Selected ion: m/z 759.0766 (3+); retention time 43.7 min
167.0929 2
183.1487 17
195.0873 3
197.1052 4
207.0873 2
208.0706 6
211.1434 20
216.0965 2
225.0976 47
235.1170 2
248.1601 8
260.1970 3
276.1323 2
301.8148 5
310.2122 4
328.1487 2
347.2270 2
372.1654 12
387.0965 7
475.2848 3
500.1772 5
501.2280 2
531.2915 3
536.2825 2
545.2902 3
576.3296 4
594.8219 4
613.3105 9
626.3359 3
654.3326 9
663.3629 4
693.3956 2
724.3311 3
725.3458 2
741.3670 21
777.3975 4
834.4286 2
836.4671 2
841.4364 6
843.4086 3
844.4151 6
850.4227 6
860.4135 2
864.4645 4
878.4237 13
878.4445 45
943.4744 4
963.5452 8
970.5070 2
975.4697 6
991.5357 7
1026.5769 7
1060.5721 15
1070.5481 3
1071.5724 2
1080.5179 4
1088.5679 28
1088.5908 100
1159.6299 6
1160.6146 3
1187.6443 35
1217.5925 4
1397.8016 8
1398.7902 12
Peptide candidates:
- SHFQIQHPLVPITNSTGAVTK 0.99
Mods: none; Elemental formula: C102H163N29O30; Monoisotopic mass: 2274.2121 Da; Precursor mass error: -1.8 ppm; Explained intensity: 77%; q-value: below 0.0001; Protein: Gfo/Idh/MocA-like oxidoreductase N-terminal domain-containing protein (SMACR_03899, A0A8S8ZQ12); Species: Sordaria macrospora; Residues the ladder does not order: S1-H2, Q4-I5, G17-A18, T20-K21
Fragment ions:
167.0929 2 n/a
183.1487 17 int. PL-CO
195.0873 3 n/a
197.1052 4 a2
207.0873 2 b2-H2O
208.0706 6 n/a
211.1434 20 int. PL
216.0965 2 int. TN
225.0976 47 b2
235.1170 2 int. HP
248.1601 8 y2
260.1970 3 n/a
276.1323 2 int. FQ
301.8148 5 n/a
310.2122 4 int. PLV
328.1487 2 n/a
347.2270 2 y3
372.1654 12 b3
387.0965 7 n/a
475.2848 3 y5
500.1772 5 n/a
501.2280 2 n/a
531.2915 3 n/a
536.2825 2 n/a
545.2902 3 n/a
576.3296 4 y6
594.8219 4 n/a
613.3105 9 b5
626.3359 3 n/a
654.3326 9 n/a
663.3629 4 y7
693.3956 2 n/a
724.3311 3 b6-NH3
725.3458 2 n/a
741.3670 21 b6
777.3975 4 y8
834.4286 2 n/a
836.4671 2 n/a
841.4364 6 b15-H2O++
843.4086 3 n/a
844.4151 6 n/a
850.4227 6 n/a
860.4135 2 b7-H2O
864.4645 4 n/a
878.4237 13 b7
878.4445 45 y9
943.4744 4 n/a
963.5452 8 n/a
970.5070 2 n/a
975.4697 6 b8
991.5357 7 y10
1026.5769 7 n/a
1060.5721 15 a9
1070.5481 3 b9-H2O
1071.5724 2 y11-NH3
1080.5179 4 n/a
1088.5679 28 b9
1088.5908 100 y11
1159.6299 6 a10
1160.6146 3 n/a
1187.6443 35 b10
1217.5925 4 n/a
1397.8016 8 y14
1398.7902 12 n/a

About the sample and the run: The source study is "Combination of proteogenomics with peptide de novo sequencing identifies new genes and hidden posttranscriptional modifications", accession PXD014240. The biological material was derived from Sordaria macrospora. Recorded for this sample: strain: R19027 (wild type); genotype: wild type; genome: PRJNA391581; material: mycelium; time: 7 days; medium: BMM liquid medium; method: trypsin digestion, pH 8. Digested with trypsin.